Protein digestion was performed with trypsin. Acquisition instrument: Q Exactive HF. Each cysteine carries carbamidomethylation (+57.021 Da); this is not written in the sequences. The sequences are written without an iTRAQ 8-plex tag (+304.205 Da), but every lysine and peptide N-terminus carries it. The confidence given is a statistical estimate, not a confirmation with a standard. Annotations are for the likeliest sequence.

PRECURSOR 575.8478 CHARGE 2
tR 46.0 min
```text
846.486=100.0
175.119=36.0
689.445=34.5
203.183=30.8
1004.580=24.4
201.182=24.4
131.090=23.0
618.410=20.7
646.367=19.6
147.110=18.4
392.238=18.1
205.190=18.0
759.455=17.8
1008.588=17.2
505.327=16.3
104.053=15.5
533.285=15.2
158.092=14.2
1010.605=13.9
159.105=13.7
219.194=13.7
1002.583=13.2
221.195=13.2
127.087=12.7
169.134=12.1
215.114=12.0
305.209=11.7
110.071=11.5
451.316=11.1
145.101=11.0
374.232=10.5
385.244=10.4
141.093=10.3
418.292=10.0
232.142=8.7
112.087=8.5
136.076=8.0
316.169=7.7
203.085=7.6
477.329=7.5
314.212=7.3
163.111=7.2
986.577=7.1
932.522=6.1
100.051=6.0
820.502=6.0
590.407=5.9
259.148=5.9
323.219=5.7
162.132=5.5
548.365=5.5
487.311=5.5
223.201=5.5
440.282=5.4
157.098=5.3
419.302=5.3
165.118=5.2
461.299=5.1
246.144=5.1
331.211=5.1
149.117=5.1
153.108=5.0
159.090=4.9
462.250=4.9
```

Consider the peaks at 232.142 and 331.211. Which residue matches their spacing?
They sit 99.069 apart, and that matches valine (V) (residue mass 99.068).

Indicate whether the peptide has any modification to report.
No modifications to list.

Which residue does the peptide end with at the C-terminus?
That is arginine (R).

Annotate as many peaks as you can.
[(104.053, "imm M"), (112.087, "imm R-NH3"), (158.092, "y1-NH3"), (175.119, "y1"), (215.114, "y2-NH3"), (232.142, "y2"), (305.209, "tag ion"), (316.169, "LAM internal"), (331.211, "y3"), (392.238, "b1"), (462.250, "y4"), (477.329, "a2"), (487.311, "b2-H2O"), (505.327, "b2"), (533.285, "y5"), (590.407, "a3"), (618.410, "b3"), (646.367, "y6"), (689.445, "b4"), (759.455, "y7"), (820.502, "b5")]

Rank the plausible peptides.
SLLAMVGR
How sure: very high

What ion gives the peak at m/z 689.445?
The ion b4 accounts for m/z 689.445: the first 4 residues (SLLA), charge 1+.

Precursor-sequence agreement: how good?
The deviation from the calculated m/z of 575.8496 is -3.1 ppm.